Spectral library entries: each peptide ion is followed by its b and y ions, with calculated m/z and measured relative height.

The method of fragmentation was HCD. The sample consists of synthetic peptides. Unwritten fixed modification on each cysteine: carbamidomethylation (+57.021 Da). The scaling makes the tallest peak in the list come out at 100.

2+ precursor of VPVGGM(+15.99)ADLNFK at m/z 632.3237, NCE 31
147.113: 8 = y1
197.128: 51 = b2
294.181: 10 = y2
296.197: 6 = b3
353.218: 4 = b4
408.224: 8 = y3
410.240: 1 = b5
427.707: 1 = y7^2
456.218: 1 = y8^2
484.729: 1 = y9^2
521.308: 16 = y4
534.263: 7 = y10^2
557.275: 1 = b6
582.790: 100 = y11^2
628.312: 1 = b7
636.335: 5 = y5
707.372: 9 = y6
743.339: 5 = b8
854.408: 3 = y7
856.423: 2 = b9
911.429: 8 = y8
968.451: 63 = y9
970.466: 5 = b10
1067.519: 25 = y10
1117.535: 1 = b11
1164.572: 5 = y11

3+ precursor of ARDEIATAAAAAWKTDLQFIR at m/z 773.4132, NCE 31
175.119: 22 = y1
228.146: 4 = b2
288.203: 6 = y2
343.172: 5 = b3
379.196: 6 = b7^2
414.714: 33 = b8^2
435.271: 8 = y3
450.233: 75 = b9^2
472.215: 5 = b4
485.751: 64 = b10^2
510.795: 36 = y8^2
521.270: 34 = b11^2
556.788: 9 = b12^2
563.330: 8 = y4
585.299: 6 = b5
603.835: 28 = y9^2
639.354: 16 = y10^2
649.828: 8 = b13^2
656.336: 9 = b6
674.872: 13 = y11^2
676.414: 35 = y5
710.391: 7 = y12^2
713.875: 1 = b14^2
745.909: 4 = y13^2
757.384: 10 = b7
764.399: 12 = b15^2
781.428: 3 = y14^2
791.441: 27 = y6
821.913: 14 = b16^2
828.421: 20 = b8
831.952: 3 = y15^2
867.470: 4 = y16^2
878.455: 2 = b17^2
892.489: 100 = y7
899.458: 23 = b9
924.012: 4 = y17^2
942.484: 5 = b18^2
970.495: 22 = b10
988.534: 2 = y18^2
1016.018: 1 = b19^2
1020.584: 56 = y8
1041.532: 23 = b11
1046.047: 4 = y19^2
1112.569: 63 = b12
1206.663: 38 = y9
1277.700: 21 = y10
1298.649: 24 = b13
1348.737: 10 = y11
1419.774: 4 = y12
1490.811: 2 = y13

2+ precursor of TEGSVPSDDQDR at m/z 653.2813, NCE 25
175.119: 1 = y1
231.098: 12 = b2
288.119: 5 = b3
290.146: 1 = y2
375.151: 9 = b4
416.675: 7 = y7^2
418.204: 1 = y3
466.209: 2 = y8^2
474.219: 15 = b5
533.231: 1 = y4
538.236: 2 = y10^2
602.757: 1 = y11^2
648.258: 1 = y5
735.290: 2 = y6
832.343: 100 = y7
931.412: 6 = y8
1018.444: 2 = y9
1075.465: 15 = y10

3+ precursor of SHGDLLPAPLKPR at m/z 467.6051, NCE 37
175.119: 6 = y1
225.098: 26 = b2
257.179: 1 = y4^2
272.172: 18 = y2
282.120: 3 = b3
305.705: 36 = y5^2
312.161: 1 = b6^2
341.224: 3 = y6^2
360.687: 1 = b7^2
389.750: 3 = y7^2
396.206: 1 = b8^2
397.147: 26 = b4
400.267: 22 = y3
446.292: 1 = y8^2
510.231: 48 = b5
513.351: 30 = y4
610.404: 100 = y5
623.315: 55 = b6
681.441: 17 = y6
720.367: 1 = b7
778.493: 41 = y7
791.405: 2 = b8
891.577: 1 = y8

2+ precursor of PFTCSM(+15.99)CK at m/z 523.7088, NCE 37
147.113: 68 = y1
245.128: 74 = b2
307.143: 100 = y2
346.176: 14 = b3
454.179: 14 = y3
541.211: 48 = y4
593.239: 14 = b5
701.242: 20 = y5
802.289: 73 = y6
949.358: 19 = y7

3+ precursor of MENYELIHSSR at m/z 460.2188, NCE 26
243.625: 18 = y4^2
261.090: 44 = b2
349.183: 46 = y3
356.709: 16 = y6^2
375.133: 10 = b3
421.230: 19 = y7^2
486.242: 86 = y4
502.762: 35 = y8^2
559.783: 100 = y9^2
599.326: 41 = y5
624.304: 98 = y10^2
712.410: 50 = y6
841.453: 31 = y7

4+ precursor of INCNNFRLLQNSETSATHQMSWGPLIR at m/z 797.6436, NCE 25
175.119: 15 = y1
228.134: 42 = b2
288.203: 4 = y2
388.165: 11 = b3
460.214: 11 = b7^2
498.340: 10 = y4
516.756: 18 = b8^2
544.289: 7 = y9^2
555.361: 21 = y5
573.298: 14 = b9^2
612.819: 15 = y10^2
637.327: 18 = b10^2
663.343: 14 = y11^2
681.662: 6 = y18^3
694.349: 12 = b11^2
698.861: 7 = y12^2
719.357: 5 = y19^3
737.865: 9 = b12^2
742.377: 17 = y13^2
743.687: 6 = b19^3
792.901: 57 = y14^2
802.386: 7 = b13^2
809.085: 11 = y21^3
828.473: 20 = y7
857.422: 31 = y15^2
858.108: 14 = y22^3
900.939: 32 = y16^2
934.136: 33 = y24^3
957.960: 62 = y17^2
959.513: 27 = y8
982.468: 18 = b17^2
987.480: 100 = y25^3
1021.989: 40 = y18^2
1025.494: 62 = y26^3
1032.504: 14 = b8
1087.572: 11 = y9
1145.588: 9 = b9
1224.631: 6 = y10

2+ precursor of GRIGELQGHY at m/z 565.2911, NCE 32
182.081: 3 = y1
214.130: 6 = b2
313.685: 2 = b6^2
319.140: 32 = y2
327.214: 2 = b3
376.162: 18 = y3
377.714: 2 = b7^2
384.235: 2 = b4
406.225: 3 = b8^2
458.730: 1 = y8^2
474.754: 37 = b9^2
504.220: 4 = y4
513.278: 19 = b5
536.780: 1 = y9^2
617.304: 4 = y5
626.362: 16 = b6
746.347: 1 = y6
754.421: 44 = b7
803.368: 6 = y7
811.442: 100 = b8
916.452: 5 = y8
948.501: 5 = b9

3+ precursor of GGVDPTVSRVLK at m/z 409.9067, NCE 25
115.050: 4 = b2
147.113: 4 = y1
214.119: 7 = b3
260.197: 1 = y2
301.703: 1 = y5^2
329.146: 4 = b4
351.237: 1 = y6^2
359.265: 1 = y3
401.761: 4 = y7^2
426.198: 1 = b5
450.287: 100 = y8^2
507.801: 50 = y9^2
515.366: 1 = y4
527.246: 1 = b6
541.304: 1 = b11^2
557.335: 7 = y10^2
585.846: 1 = y11^2
602.398: 6 = y5
701.467: 6 = y6
802.515: 5 = y7
899.567: 1 = y8
1014.594: 1 = y9

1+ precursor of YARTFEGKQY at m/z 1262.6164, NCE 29
235.108: 3 = b2
310.140: 4 = y2
391.209: 19 = b3
438.235: 5 = y3
492.257: 9 = b4
495.256: 9 = y4
624.299: 6 = y5
639.325: 6 = b5
768.367: 87 = b6
771.367: 5 = y6
825.389: 8 = b7
872.415: 9 = y7
953.484: 22 = b8
1028.516: 8 = y8
1081.542: 26 = b9
1099.553: 100 = y9